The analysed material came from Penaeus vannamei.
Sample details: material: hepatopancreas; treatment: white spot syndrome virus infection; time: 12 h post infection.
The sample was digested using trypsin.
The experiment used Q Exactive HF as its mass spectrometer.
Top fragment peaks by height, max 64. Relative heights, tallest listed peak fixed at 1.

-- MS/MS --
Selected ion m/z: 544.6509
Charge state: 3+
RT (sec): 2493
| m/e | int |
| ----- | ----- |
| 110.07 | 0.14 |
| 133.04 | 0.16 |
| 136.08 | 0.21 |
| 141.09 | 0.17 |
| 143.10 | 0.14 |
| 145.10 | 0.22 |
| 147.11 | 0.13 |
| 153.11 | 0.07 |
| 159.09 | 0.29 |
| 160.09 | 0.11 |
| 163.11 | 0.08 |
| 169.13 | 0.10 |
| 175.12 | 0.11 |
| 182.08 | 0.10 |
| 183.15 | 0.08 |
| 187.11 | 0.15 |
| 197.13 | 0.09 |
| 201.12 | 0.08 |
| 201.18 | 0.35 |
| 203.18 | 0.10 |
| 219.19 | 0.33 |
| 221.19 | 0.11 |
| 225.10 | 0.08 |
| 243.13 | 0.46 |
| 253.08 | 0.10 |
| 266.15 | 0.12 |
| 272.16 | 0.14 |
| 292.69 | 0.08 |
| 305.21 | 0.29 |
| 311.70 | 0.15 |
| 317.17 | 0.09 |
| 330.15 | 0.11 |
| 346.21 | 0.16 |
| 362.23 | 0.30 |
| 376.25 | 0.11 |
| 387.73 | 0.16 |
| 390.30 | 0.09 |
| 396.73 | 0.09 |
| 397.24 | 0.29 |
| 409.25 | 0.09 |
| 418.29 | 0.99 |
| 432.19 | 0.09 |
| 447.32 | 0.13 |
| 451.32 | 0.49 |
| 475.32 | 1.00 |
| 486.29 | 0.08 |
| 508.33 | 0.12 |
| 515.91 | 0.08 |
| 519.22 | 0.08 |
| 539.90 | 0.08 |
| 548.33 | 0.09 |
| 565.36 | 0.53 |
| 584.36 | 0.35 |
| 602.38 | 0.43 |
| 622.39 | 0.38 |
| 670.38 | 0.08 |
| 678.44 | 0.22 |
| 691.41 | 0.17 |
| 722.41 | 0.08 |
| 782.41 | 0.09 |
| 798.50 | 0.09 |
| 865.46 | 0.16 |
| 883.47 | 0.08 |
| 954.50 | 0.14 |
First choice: (+304.21)-GIFC(+57.02)TALNK(+304.21) (99%)
PTMs: an iTRAQ 8-plex tag on the N-terminus, carbamidomethylation on C4 and an iTRAQ 8-plex tag on K9
Molecular formula: C59[13C]14H122N18[15N]2O19S
Theoretical neutral mass: 1630.9326 Da
Intensity explained: 31%
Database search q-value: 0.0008
Observed mass: 1630.931 Da
Order not fixed by the main ion series: none
Peaks accounted for: 133.04 is imm. C(cam); 362.23 is b1; 447.32 is a2; 451.32 is y1; 475.32 is b2; 548.33 is y2-NH3; 565.36 is y2; 622.39 is b3; 678.44 is y3; 782.41 is b4; 865.46 is b5-H2O; 883.47 is b5; 954.50 is b6